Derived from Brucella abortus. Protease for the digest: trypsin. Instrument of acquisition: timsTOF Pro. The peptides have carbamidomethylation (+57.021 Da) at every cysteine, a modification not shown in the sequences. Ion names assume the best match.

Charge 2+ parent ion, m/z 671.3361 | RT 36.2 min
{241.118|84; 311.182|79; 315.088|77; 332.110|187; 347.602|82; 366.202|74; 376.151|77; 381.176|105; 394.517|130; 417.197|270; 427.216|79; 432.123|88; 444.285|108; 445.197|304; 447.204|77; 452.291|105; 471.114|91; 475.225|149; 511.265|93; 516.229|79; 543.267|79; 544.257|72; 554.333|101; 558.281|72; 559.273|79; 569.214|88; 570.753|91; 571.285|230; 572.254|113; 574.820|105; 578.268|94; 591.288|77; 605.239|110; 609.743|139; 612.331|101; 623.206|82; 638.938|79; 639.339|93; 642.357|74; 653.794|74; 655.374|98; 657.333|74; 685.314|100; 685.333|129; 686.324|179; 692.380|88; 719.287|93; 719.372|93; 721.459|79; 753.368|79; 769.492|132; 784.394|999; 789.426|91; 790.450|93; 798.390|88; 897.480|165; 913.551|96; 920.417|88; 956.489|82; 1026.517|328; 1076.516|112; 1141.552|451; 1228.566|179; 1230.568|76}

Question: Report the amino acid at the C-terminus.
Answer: Residue: lysine (K).

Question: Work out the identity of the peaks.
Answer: 784.39 y6; 1141.55 y9; 1026.52 y8; 445.20 b4; 417.20 a4; 571.29 y9^2+; 332.11 int SDE; 1228.57 y10; 897.48 y7; 475.23 int IVDM[Oxidation]; 685.31 y5; 639.34 b6-18; 657.33 b6; 558.28 b5

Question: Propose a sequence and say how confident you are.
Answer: ISDEIVDM[Oxidation]IYK
Confidence in the match: 99%
Not ruled out: nothing close

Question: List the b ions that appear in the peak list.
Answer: b4, b5 and b6.

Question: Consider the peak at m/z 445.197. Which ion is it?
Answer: The ion b4 accounts for m/z 445.197: the first 4 residues (ISDE), charge 1+.

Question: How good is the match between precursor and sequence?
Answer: From the calculated m/z, 671.3340, an error of +3.2 ppm follows.

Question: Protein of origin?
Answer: Methionine adenosyltransferase (metK, Q57AA5), residues 25 to 35.